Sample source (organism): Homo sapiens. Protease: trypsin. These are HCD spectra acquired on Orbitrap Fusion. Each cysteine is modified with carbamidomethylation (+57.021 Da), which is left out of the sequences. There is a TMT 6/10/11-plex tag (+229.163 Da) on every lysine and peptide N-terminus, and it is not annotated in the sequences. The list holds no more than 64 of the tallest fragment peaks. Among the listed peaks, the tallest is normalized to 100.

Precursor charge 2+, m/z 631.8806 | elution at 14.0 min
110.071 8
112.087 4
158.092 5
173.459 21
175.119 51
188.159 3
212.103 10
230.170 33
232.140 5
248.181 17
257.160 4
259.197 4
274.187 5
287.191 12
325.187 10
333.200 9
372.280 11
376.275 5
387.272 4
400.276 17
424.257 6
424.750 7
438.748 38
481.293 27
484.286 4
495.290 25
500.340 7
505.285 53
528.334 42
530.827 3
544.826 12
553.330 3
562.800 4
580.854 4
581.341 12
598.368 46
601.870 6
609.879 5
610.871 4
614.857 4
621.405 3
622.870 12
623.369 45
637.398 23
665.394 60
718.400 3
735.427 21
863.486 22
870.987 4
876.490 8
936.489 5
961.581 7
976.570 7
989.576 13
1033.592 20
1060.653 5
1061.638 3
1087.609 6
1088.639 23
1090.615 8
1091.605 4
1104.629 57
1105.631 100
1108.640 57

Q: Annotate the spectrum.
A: y1 +R 175.119; y2 +V 274.187; y3 +I 387.272; y5 +PN 598.368; y6 +H 735.427; y7 +Q 863.486; y8 +L 976.570; b1 +G 287.191; b2 +L 400.276; b3 +Q 528.334; b4 +H 665.394; b4++ 333.200; b6 +PN 876.490; b6++ 438.748; b7 +I 989.576; b7++ 495.290; b8 +V 1088.639; b8++ 544.826; y1-NH3 158.092; y2-NH3 257.160; y4-NH3 484.286; y5-NH3 581.341; y6-NH3 718.400; a1 259.197; a2 372.280; a3 500.340; a4 637.398; a7 961.581; a8 1060.653; precursor-H2O++ 622.870; precursor-NH3++ 623.369; int. PN 212.103; int. PNI 325.187; int. PNIV 424.257; H immonium 110.071; R-NH3 immonium 112.087; cleaved tag 230.170

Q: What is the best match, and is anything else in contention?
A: GLQHPNIVR
Confidence in the match: secure, 99%

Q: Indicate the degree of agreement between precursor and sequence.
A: The error is +0.7 ppm relative to the theoretical m/z of 631.8802.

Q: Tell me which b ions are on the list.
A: b1, b2, b3, b4, b6, b7 and b8.

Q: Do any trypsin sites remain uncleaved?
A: No.

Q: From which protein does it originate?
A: Serine/threonine-protein kinase WNK3 (WNK3, Q9BYP7), residues 200 to 208; it is shared, with other genes numbering 3.